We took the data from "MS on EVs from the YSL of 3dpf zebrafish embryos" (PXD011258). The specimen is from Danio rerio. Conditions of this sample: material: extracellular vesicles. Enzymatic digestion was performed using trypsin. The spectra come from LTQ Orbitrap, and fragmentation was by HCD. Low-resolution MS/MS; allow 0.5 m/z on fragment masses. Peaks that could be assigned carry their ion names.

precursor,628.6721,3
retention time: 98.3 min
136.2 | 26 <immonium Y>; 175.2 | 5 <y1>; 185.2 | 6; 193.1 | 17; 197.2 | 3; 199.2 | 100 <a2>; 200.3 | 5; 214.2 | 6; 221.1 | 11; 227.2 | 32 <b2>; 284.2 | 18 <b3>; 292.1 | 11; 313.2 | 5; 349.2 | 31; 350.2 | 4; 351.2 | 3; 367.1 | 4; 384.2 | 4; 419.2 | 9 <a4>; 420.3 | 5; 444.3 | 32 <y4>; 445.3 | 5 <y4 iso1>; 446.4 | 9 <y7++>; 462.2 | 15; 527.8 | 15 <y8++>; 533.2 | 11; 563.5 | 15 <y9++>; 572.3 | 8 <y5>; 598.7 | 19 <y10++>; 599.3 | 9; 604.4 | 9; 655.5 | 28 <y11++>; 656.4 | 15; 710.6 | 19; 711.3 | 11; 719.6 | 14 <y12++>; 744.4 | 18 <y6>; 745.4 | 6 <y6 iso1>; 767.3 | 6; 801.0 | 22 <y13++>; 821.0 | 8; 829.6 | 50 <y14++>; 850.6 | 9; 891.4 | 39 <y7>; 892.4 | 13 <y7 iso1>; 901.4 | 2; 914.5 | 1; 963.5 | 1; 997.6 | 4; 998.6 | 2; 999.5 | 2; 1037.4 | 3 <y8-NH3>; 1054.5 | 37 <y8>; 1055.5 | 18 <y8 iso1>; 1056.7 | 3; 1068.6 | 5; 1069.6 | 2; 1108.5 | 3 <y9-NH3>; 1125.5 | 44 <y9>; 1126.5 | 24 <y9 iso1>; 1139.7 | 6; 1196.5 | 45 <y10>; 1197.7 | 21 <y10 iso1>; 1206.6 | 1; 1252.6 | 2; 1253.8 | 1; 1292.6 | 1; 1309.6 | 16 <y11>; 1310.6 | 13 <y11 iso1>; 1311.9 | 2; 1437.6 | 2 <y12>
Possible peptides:
1) LLGYQLAAYFD(cam)KPTAR - leaning, 65%
2) LLGYQLAAYFDK(cam)PTAR - doubtful, 10%